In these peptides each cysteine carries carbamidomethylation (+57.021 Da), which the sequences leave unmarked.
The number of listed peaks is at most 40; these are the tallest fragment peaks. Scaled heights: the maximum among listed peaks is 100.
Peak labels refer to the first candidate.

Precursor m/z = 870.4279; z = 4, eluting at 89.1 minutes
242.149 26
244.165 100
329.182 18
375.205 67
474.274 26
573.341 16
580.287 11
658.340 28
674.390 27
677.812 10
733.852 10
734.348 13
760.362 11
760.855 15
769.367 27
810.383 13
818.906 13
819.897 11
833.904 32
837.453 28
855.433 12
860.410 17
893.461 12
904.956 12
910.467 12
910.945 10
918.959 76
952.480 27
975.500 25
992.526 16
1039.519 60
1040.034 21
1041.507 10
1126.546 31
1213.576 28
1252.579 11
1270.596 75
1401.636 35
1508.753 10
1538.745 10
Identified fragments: y2 = 244.165; b17^2+ = 918.959; y12 = 1270.596; y3 = 375.205; y9 = 1039.519; y13 = 1401.636; b15^2+ = 833.904; y10 = 1126.546; y7 = 837.453; y11 = 1213.576; y6 = 674.390; y8 = 952.480; y4 = 474.274; int(IQ) = 242.149; b18^2+ = 975.500; b3 = 329.182; b16-18^2+ = 860.410; y5 = 573.341; y12-18 = 1252.579; b14 = 1538.745; b12^2+ = 677.812
Shortlist:
#1 TVQNSDTVKN[+0.9840]HELAQAVIQMGSSSDYTVVMPK (confidence 50%)
#2 TVQN[+0.9840]SDTVKNHELAQAVIQMGSSSDYTVVMPK (confidence 40%)
The site of the modification is ambiguous.
Protein match: Maltose/maltodextrin ABC transporter, sugar-binding protein MalX (malX, Q8DT28)
Position in protein: 341-372
Organism: Streptococcus mutans
Measured neutral mass: 3477.682 Da

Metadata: The sample was obtained from Streptococcus mutans serotype C. Experimental condition: material: cytoplasmic membrane; medium: Terleckyj defined medium; genotype: srtA deletion. The enzyme used for digestion was trypsin. What were the spectra measured on? Q Exactive HF.